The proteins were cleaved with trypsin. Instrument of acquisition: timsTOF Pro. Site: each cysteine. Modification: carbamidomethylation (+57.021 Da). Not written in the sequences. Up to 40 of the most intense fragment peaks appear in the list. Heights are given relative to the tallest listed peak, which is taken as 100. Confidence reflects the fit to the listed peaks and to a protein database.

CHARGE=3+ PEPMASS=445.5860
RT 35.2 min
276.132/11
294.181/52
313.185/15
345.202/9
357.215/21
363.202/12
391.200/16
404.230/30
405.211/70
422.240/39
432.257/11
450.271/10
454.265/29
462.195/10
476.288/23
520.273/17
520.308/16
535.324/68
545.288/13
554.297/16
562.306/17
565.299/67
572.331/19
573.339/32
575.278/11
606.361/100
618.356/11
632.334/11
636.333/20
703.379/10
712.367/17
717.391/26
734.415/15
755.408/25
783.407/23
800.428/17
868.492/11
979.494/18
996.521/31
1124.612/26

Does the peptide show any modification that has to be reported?
None to report.

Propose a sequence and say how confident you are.
PLKDFQALQFK, probability 0.99

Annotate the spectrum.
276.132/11 int. FQ
294.181/52 y2
313.185/15 int. QAL
345.202/9 n/a
357.215/21 int. LKD
363.202/12 n/a
391.200/16 int. KDF
404.230/30 y3-H2O
405.211/70 y3-NH3
422.240/39 y3
432.257/11 n/a
450.271/10 n/a
454.265/29 b4
462.195/10 int. DFQA
476.288/23 n/a
520.273/17 n/a
520.308/16 n/a
535.324/68 y4
545.288/13 n/a
554.297/16 y9-NH3²⁺
562.306/17 n/a
565.299/67 n/a
572.331/19 n/a
573.339/32 n/a
575.278/11 n/a
606.361/100 y5
618.356/11 n/a
632.334/11 n/a
636.333/20 n/a
703.379/10 n/a
712.367/17 b6-NH3
717.391/26 y6-NH3
734.415/15 y6
755.408/25 n/a
783.407/23 b7-NH3
800.428/17 b7
868.492/11 n/a
979.494/18 y8-NH3
996.521/31 y8
1124.612/26 y9

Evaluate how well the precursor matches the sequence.
Computed m/z 445.5871, giving -2.4 ppm error.